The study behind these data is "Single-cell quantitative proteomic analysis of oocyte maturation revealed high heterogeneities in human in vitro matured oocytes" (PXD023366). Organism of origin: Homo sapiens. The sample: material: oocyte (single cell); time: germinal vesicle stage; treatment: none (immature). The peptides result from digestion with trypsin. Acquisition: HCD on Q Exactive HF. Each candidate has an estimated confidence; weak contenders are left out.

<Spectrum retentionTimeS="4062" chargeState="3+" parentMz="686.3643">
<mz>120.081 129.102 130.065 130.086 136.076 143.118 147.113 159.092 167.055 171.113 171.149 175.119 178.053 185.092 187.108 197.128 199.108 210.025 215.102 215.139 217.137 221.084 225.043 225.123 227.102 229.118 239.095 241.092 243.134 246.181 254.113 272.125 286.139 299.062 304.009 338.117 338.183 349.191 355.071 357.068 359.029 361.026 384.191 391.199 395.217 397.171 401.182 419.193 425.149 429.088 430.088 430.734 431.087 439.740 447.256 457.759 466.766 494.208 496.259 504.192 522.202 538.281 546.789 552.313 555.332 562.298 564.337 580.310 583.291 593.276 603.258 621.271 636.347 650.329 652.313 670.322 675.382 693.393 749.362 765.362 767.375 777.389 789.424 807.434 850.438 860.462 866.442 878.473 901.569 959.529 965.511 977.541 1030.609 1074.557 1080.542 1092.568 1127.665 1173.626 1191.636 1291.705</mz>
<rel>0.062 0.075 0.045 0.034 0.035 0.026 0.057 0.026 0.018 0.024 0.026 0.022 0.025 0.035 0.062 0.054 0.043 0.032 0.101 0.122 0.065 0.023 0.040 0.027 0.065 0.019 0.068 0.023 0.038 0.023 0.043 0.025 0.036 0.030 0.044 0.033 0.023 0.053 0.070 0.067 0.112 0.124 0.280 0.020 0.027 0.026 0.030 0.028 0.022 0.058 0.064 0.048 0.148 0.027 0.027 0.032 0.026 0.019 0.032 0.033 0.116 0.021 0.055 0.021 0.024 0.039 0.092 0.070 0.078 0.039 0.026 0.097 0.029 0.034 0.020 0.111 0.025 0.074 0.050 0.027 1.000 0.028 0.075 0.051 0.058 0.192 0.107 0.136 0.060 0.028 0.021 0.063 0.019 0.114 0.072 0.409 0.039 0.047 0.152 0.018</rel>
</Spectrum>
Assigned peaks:
147.113 y1 +K
246.181 y2 +V
349.191 y3 +C
496.259 y4 +F
583.291 y5 +S
670.322 y6 +S
767.375 y7 +P
384.191 y7^2
866.442 y8 +V
965.511 y9 +V
1080.542 y10 +D
243.134 b2 +EI
580.310 b5 +SLH
693.393 b6 +L
807.434 b7 +N
878.473 b8 +A
439.740 b8^2
977.541 b9 +V
1092.568 b10 +D
546.789 b10^2
1191.636 b11 +V
129.102 y1-H2O
130.086 y1-NH3
652.313 y6-H2O
749.362 y7-H2O
225.123 b2-H2O
562.298 b5-H2O
675.382 b6-H2O
789.424 b7-H2O
395.217 b7-H2O^2
860.462 b8-H2O
430.734 b8-H2O^2
959.529 b9-H2O
1074.557 b10-H2O
1173.626 b11-H2O
215.139 a2
552.313 a5
143.118 int. AV-CO
171.113 int. AV
185.092 int. PS
187.108 int. VD-CO
197.128 int. VP
215.102 int. VD
254.113 int. PSS-H2O
272.125 int. PSS
286.139 int. AVD
338.117 int. SFC
338.183 int. SLH
419.193 int. PSSF
425.149 int. SSFC
522.202 int. PSSFC
621.271 int. PSSFCV
120.081 imm(F)
Call: EISLHLNAVDVVPSSFCVK (prob. 99%)
Mods: none | Formula: C92H149N23O28S | Theoretical neutral mass: 2056.0663 Da | Mass error: +2.3 ppm | Intensity explained: 70% | Neutral mass: 2056.071 Da